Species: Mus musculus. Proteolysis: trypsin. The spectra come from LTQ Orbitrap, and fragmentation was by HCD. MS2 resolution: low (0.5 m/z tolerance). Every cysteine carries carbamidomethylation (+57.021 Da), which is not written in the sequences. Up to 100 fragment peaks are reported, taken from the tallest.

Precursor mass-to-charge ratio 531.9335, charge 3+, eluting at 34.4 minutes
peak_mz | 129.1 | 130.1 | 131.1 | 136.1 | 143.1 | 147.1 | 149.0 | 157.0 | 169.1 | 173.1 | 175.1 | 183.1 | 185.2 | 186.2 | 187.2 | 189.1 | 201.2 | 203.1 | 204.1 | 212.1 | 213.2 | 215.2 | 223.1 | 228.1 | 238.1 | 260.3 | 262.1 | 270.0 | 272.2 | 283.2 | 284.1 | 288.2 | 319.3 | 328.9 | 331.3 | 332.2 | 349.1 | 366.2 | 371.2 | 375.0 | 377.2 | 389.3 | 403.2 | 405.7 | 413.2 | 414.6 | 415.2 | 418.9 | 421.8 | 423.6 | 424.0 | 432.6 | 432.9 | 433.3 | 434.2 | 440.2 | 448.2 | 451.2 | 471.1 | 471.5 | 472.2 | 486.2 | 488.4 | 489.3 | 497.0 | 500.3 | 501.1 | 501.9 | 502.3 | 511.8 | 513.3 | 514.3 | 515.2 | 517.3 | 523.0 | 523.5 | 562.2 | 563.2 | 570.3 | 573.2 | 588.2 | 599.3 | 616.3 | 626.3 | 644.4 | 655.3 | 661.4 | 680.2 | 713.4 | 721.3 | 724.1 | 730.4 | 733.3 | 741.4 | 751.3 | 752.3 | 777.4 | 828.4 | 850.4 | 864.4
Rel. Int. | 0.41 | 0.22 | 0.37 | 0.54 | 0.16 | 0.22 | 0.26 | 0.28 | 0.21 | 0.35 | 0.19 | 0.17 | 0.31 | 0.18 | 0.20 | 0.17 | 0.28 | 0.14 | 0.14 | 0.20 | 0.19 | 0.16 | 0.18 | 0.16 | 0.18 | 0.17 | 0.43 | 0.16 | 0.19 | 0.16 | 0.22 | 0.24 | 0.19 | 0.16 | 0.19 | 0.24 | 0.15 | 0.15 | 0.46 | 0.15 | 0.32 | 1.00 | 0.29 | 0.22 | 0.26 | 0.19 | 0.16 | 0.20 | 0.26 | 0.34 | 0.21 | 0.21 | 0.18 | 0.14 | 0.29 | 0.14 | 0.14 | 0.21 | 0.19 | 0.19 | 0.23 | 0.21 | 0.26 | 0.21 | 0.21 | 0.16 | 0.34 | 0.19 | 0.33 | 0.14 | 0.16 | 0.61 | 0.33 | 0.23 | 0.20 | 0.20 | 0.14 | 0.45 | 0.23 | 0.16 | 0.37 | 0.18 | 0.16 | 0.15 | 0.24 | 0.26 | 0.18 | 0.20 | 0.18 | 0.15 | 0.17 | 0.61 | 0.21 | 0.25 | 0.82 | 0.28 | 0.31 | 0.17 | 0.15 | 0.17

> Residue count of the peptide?
Residues: 13.

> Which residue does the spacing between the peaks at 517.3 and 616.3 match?
Subtraction gives 99.0, which matches the residue mass of valine (V) (99.1).

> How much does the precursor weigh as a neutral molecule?
1592.779 Da, found by subtracting 1.00728 from the m/z and multiplying the difference by 3.

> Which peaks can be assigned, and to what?
129.1  a(1) or y(1)-H2O
136.1  Imm-Y
147.1  y(1)
272.2  b(2)
389.3  y(3)
432.9  b(7)^2+
501.1  b(4)
517.3  y(4)
588.2  b(5)
599.3  y(5)-NH3
616.3  y(5)
730.4  y(6)
751.3  b(6)
752.3  b(6) M+1
864.4  b(7)

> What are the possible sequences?
RDNDSYINVQEIK
Conf.: 0.99
Competing matches: -

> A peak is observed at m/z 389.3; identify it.
That peak, m/z 389.3, is y(3): the last 3 residues (EIK), charge 1+.

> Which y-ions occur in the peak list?
y1, y3, y4, y5 and y6.